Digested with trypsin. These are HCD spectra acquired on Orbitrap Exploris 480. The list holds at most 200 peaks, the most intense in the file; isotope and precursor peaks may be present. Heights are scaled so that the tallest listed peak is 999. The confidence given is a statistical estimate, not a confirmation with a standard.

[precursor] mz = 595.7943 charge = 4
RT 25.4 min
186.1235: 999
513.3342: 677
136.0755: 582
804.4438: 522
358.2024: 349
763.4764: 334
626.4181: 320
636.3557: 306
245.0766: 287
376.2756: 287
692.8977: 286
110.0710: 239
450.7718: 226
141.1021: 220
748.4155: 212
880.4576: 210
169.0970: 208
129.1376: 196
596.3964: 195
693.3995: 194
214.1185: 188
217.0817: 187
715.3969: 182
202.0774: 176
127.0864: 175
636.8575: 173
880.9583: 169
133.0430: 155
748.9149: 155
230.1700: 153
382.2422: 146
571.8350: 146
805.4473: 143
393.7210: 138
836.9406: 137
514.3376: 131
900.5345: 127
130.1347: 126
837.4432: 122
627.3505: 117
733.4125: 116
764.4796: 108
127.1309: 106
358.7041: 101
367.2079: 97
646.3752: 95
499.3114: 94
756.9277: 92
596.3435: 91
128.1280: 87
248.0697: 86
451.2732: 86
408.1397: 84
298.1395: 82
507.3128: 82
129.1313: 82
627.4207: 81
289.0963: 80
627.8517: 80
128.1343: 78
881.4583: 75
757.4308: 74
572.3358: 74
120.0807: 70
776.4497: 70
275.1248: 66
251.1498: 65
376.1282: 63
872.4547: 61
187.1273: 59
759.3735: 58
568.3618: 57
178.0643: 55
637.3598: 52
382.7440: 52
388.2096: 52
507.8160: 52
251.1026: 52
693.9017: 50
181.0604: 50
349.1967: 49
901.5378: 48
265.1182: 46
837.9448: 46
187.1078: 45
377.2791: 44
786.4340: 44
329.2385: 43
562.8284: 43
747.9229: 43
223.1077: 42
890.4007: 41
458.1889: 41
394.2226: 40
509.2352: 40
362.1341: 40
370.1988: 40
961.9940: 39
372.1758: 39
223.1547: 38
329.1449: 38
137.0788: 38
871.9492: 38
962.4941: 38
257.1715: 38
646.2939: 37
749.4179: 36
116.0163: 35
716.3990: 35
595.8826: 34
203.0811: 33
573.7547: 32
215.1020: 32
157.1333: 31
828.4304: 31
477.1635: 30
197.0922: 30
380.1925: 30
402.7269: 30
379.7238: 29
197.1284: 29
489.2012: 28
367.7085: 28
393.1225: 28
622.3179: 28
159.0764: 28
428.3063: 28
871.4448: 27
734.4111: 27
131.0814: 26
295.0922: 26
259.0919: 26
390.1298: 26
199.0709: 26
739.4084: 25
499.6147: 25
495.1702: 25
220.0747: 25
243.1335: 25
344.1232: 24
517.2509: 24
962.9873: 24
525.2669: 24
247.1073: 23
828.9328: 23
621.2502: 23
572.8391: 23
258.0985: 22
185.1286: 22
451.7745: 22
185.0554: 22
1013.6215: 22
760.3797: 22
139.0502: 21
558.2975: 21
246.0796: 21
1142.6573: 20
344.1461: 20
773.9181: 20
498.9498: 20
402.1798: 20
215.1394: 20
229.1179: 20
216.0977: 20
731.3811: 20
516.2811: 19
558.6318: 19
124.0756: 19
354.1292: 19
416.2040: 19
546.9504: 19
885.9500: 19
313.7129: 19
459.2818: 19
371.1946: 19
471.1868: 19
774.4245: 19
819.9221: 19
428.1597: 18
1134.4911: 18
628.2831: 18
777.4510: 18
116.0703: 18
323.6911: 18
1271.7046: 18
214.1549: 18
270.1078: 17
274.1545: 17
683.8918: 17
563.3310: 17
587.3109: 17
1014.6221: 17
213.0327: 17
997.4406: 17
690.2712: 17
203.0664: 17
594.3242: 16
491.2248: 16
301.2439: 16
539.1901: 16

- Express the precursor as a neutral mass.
  In daltons, 2379.148, from (m/z − 1.00728) × 4.

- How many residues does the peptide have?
  It contains 17 residues.

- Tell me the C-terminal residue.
  Lysine, K.

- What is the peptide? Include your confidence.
  NVDEYSC(cam)QLEEIHHIHK(tmt)
Match probability: 0.99

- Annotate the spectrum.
  376.2756: y1+
513.3342: y2+
257.1715: y2++
626.4181: y3+
313.7129: y3++
763.4764: y4+
382.2422: y4++
900.5345: y5+
450.7718: y5++
1013.6215: y6+
507.3128: y6++
1142.6573: y7+
571.8350: y7++
1271.7046: y8+
636.3557: y8++
692.8977: y9++
756.9277: y10++
836.9406: y11++
558.2975: y11+++
880.4576: y12++
587.3109: y12+++
961.9940: y13++
214.1185: b2+
329.1449: b3+
458.1889: b4+
621.2502: b5+
562.8284: y7-H2O++
627.3505: y8-H2O++
683.8918: y9-H2O++
747.9229: y10-H2O++
748.4155: y10-NH3++
828.4304: y11-NH3++
871.4448: y12-H2O++
871.9492: y12-NH3++
197.0922: b2-NH3+
690.2712: b6-H2O+
186.1235: a2+
187.1078: internal-VD-CO
215.1020: internal-VD
215.1394: internal-LE-CO
217.0817: internal-DE-CO
220.0747: internal-SC(cam)-CO
223.1077: internal-YS-CO
223.1547: internal-IH-CO
243.1335: internal-LE
245.0766: internal-DE
248.0697: internal-SC(cam)
251.1026: internal-YS
251.1498: internal-IH
259.0919: internal-EE
275.1248: internal-HH
289.0963: internal-C(cam)Q
344.1461: internal-VDE
371.1946: internal-QLE
372.1758: internal-LEE
376.1282: internal-SC(cam)Q
380.1925: internal-EIH
388.2096: internal-IHH
390.1298: internal-DEY-H2O
402.1798: internal-C(cam)QL
408.1397: internal-DEY
495.1702: internal-DEYS
509.2352: internal-EEIH
517.2509: internal-EIHH
525.2669: internal-HHIH
539.1901: internal-YSC(cam)Q
110.0710: imm(H)
133.0430: imm(C(cam))
136.0755: imm(Y)
230.1700: tag ion
127.1309: reporter ion
128.1280: reporter ion
128.1343: reporter ion
129.1313: reporter ion
129.1376: reporter ion
130.1347: reporter ion
137.0788: imm(Y) 13C
187.1273: a2+ 13C
246.0796: internal-DE 13C
377.2791: y1+ 13C
382.7440: y4++ 13C
451.2732: y5++ 13C
451.7745: y5++ 13C2
507.8160: y6++ 13C
514.3376: y2+ 13C
558.6318: y11+++ 13C
563.3310: y7-H2O++ 13C
572.3358: y7++ 13C
572.8391: y7++ 13C2
627.4207: y3+ 13C
627.8517: y8-H2O++ 13C
636.8575: y8++ 13C
637.3598: y8++ 13C2
693.3995: y9++ 13C
693.9017: y9++ 13C2
748.9149: y10-NH3++ 13C
749.4179: y10-NH3++ 13C2
757.4308: y10++ 13C
764.4796: y4+ 13C
828.9328: y11-NH3++ 13C
837.4432: y11++ 13C
837.9448: y11++ 13C2
872.4547: y12-NH3++ 13C
880.9583: y12++ 13C
881.4583: y12++ 13C2
901.5378: y5+ 13C
962.4941: y13++ 13C
962.9873: y13++ 13C2
1014.6221: y6+ 13C

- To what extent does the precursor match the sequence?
  From the calculated m/z, 595.7943, an error of 0.0 ppm follows.

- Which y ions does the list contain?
  y1, y2, y3, y4, y5, y6, y7, y8, y9, y10, y11, y12 and y13.